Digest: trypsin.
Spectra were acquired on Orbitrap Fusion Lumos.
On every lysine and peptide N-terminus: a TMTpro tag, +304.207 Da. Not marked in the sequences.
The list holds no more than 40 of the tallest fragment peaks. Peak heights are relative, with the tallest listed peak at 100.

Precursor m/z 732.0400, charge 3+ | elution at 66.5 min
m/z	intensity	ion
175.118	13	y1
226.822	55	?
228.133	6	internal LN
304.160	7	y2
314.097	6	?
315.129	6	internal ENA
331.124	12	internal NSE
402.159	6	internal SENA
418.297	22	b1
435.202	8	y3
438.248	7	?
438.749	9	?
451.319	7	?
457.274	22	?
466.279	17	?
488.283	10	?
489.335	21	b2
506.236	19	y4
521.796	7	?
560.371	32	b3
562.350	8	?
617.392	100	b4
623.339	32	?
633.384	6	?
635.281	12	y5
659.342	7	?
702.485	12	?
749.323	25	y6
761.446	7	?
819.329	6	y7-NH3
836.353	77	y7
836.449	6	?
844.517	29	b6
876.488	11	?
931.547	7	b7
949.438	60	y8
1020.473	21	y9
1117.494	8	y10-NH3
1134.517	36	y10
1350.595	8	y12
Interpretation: LAAGLNSENALSNEAMER
Reliability: 99%
Formula: C84[13C]7H153N25[15N]2O33S | Monoisotopic mass: 2193.1020 Da | Share of listed intensity explained: 70% | Precursor neutral mass: 2193.098 Da | Order taken from the database: L5-N6